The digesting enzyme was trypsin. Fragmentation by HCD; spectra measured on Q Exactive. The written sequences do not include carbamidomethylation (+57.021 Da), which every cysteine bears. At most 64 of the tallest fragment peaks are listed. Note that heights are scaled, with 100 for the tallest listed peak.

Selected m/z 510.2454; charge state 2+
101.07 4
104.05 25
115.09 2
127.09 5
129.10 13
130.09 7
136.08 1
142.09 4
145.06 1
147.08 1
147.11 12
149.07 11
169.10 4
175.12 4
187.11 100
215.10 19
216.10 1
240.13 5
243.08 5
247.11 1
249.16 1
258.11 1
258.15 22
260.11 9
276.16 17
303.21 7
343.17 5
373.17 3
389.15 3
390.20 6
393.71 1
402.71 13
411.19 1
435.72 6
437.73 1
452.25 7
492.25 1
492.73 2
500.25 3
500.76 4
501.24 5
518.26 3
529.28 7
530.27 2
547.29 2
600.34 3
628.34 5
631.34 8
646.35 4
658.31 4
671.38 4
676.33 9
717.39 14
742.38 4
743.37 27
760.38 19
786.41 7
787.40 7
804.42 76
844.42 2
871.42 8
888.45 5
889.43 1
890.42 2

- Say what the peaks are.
  y1 +K 147.11, y2 +E 276.16, y3 +N 390.20, y4 +Q 518.26, y5 +L 631.34, y6 +E 760.38, y7 +Q 888.45, b2 +MQ 260.11, b3 +E 389.15, y1-H2O 129.10, y1-NH3 130.09, y2-H2O 258.15, y3-NH3 373.17, y4-H2O 500.25, y6-H2O 742.38, y7-NH3 871.42, y7-H2O++ 435.72, b2-NH3 243.08, p-H2O++ 501.24, imm. Q 101.07, imm. M 104.05

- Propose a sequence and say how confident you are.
  1) MQELQNEK	almost certain, 99%

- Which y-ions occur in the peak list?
  y1, y2, y3, y4, y5, y6 and y7.

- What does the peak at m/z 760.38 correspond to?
  The peak at m/z 760.38 belongs to y6, i.e. the last 6 residues (ELQNEK), charge 1+.

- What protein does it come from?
  Rho-associated protein kinase (ROCK1, A0A8V0XRE1, Gallus gallus), residues 880 to 887 (other genes whose proteins hold it: 1).

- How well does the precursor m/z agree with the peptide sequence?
  The calculated m/z is 510.2449, so the error is +0.9 ppm.